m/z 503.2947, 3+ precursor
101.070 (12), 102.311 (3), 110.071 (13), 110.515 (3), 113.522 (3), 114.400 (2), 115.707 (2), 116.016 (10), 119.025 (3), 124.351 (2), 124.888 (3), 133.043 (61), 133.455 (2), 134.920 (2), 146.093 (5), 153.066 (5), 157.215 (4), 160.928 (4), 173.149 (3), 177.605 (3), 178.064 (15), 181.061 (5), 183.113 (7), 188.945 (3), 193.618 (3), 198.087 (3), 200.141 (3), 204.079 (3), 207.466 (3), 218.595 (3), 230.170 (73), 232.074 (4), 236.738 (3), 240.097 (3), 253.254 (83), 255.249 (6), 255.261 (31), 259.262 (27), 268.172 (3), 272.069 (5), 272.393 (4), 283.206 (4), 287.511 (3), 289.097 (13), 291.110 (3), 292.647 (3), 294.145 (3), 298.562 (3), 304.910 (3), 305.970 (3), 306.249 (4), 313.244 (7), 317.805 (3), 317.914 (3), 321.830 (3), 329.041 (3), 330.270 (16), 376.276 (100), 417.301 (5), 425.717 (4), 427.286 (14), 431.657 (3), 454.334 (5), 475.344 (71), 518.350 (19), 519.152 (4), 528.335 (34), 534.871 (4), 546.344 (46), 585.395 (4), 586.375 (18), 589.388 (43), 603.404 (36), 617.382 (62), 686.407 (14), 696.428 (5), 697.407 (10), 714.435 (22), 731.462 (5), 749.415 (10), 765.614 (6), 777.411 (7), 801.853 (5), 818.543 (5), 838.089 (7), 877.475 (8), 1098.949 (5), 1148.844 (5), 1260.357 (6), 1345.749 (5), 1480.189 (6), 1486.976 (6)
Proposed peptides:
* K[+229.1629]STAC[+57.0215]QQVK[+229.1629]	90%
* [+229.1629]-KSTAC[+57.0215]QQVK[+229.1629]	5%
Mods: a TMT 6/10/11-plex tag on K1, carbamidomethylation on C5 and a TMT 6/10/11-plex tag on K9
Calculated monoisotopic mass: 1506.8594 Da
Error: +1.9 ppm
Share of listed intensity explained: 61%
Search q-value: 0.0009
Source protein: Apextrin C-terminal domain-containing protein (MGAL_10B090758, A0A8B6ER85)
Position in protein: 174-182
Taxon: Mytilus galloprovincialis
Precursor neutral mass: 1506.862 Da
Order taken from the database: K1-T3
Explained peaks (first sequence):
| m/z | ion |
|---|---|
| 376.276 | y1+ |
| 475.344 | y2+ |
| 603.404 | y3+ |
| 731.462 | y4+ |
| 546.344 | b3+ |
| 617.382 | b4+ |
| 777.411 | b5+ |
| 585.395 | y3-H2O+ |
| 586.375 | y3-NH3+ |
| 714.435 | y4-NH3+ |
| 427.286 | b2-H2O+ |
| 528.335 | b3-H2O+ |
| 330.270 | a1+ |
| 417.301 | a2+ |
| 518.350 | a3+ |
| 589.388 | a4+ |
| 749.415 | a5+ |
| 204.079 | internal AC[+57.0215]-CO |
| 232.074 | internal AC[+57.0215] |
| 289.097 | internal C[+57.0215]Q |
| 101.070 | Q immonium |
| 133.043 | C(cam) immonium |
| 230.170 | intact tag |

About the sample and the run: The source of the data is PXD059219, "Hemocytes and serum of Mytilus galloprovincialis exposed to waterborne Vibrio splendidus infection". Biological source: Mytilus galloprovincialis. Protein cleavage by trypsin. Spectra from LTQ Orbitrap Elite.